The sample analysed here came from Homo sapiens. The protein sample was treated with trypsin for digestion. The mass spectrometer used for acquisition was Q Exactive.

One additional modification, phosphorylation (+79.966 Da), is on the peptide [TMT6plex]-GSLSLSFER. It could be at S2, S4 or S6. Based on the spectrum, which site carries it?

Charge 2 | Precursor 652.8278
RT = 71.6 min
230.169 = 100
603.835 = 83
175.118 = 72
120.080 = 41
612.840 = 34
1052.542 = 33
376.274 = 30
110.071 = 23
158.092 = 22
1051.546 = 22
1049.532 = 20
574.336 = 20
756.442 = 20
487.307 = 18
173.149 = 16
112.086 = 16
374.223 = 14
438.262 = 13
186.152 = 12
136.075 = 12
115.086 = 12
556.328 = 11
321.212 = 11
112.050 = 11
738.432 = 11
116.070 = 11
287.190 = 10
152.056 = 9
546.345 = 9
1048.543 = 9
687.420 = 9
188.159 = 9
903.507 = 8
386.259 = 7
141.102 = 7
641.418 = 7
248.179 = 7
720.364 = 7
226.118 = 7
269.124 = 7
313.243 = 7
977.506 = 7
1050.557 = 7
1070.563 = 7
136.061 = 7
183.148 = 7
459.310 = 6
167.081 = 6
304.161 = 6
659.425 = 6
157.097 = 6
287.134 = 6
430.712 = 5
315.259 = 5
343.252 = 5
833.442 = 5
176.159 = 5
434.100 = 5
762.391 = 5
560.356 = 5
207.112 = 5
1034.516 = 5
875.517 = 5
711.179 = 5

Agreement with b4 at 574.336 and b5 at 687.420 is found for S6 but not for S4. Agreement with b2 at 374.223, b3 at 487.307 and b4 at 574.336 is found for S6 but not for S2. The position is S6, as in [TMT6plex]-GSLSLS[Phospho]FER.

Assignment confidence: almost certain, 99%
Interpreted peaks: {"immonium R-NH3": 112.086, "immonium F": 120.080, "y1-NH3": 158.092, "y1": 175.118, "intact tag": 230.169, "y2-NH3": 287.134, "b1": 287.190, "y2": 304.161, "b2": 374.223, "a3": 459.310, "b3": 487.307, "a4": 546.345, "b4-H2O": 556.328, "b4": 574.336, "precursor-H3PO4^2": 603.835, "a5": 659.425, "b5": 687.420, "y6-H3PO4": 720.364, "b6-H3PO4": 756.442, "y7-H3PO4": 833.442, "b7-H3PO4": 903.507}